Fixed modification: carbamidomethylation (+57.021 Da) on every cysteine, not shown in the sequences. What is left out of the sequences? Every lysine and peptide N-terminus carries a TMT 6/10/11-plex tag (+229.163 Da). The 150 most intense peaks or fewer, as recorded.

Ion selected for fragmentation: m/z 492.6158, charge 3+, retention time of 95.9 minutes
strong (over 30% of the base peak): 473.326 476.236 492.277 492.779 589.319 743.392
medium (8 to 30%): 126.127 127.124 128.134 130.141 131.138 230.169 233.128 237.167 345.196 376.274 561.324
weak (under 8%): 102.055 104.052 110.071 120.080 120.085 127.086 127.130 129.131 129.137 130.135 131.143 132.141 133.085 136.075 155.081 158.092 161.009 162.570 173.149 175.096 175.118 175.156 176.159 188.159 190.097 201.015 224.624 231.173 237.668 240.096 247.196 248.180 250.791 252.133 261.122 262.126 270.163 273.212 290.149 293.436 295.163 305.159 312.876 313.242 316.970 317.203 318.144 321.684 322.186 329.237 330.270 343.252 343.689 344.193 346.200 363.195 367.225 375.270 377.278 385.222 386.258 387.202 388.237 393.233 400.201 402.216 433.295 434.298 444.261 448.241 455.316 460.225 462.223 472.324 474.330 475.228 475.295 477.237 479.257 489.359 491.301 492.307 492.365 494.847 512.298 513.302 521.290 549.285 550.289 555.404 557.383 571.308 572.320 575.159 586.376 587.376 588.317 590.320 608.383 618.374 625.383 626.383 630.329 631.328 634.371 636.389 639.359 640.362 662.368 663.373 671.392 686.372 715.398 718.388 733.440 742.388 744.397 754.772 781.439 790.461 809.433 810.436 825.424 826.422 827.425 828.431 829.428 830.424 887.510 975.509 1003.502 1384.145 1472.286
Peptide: DMLPGPYPK (confident)
Modified residues: only the fixed ones
Precursor error: -0.3 ppm
Intensity explained: 70%
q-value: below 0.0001
Organism: Felis catus
Observed mass: 1474.826 Da
Ions assigned: 104.052 Imm-M, 126.127 reporter ion, 127.086 internal PG-CO, 127.124 reporter ion, 127.130 reporter ion, 128.134 reporter ion, 129.131 reporter ion, 129.137 reporter ion, 130.135 reporter ion, 130.141 reporter ion, 131.138 reporter ion, 131.143 reporter ion, 132.141 reporter ion iso1, 136.075 Imm-Y, 155.081 internal PG, 230.169 cleaved tag, 231.173 cleaved tag iso1, 233.128 internal PY-CO, 237.167 y2 2+, 237.668 y2 2+ iso1, 252.133 internal PGP, 261.122 internal PY, 262.126 internal PY iso1, 317.203 a1, 318.144 internal GPY, 345.196 b1, 346.200 b1 iso1, 367.225 y4 2+, 376.274 y1, 377.278 y1 iso1, 444.261 y6 2+, 448.241 a2, 455.316 y2-H2O, 473.326 y2, 474.330 y2 iso1, 476.236 b2, 477.237 b2 iso1, 561.324 a3, 571.308 b3-H2O, 589.319 b3, 590.320 b3 iso1, 618.374 y3-H2O, 636.389 y3, 686.372 b4, 715.398 a5, 733.440 y4, 743.392 b5, 744.397 b5 iso1, 790.461 y5, 887.510 y6, 975.509 a7, 1003.502 b7

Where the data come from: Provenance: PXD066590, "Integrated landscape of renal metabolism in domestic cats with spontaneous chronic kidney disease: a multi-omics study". Sample: Felis catus. Sample conditions: material: kidney cortex. Proteolysis was carried out with trypsin. The instrument used was Orbitrap Fusion Lumos.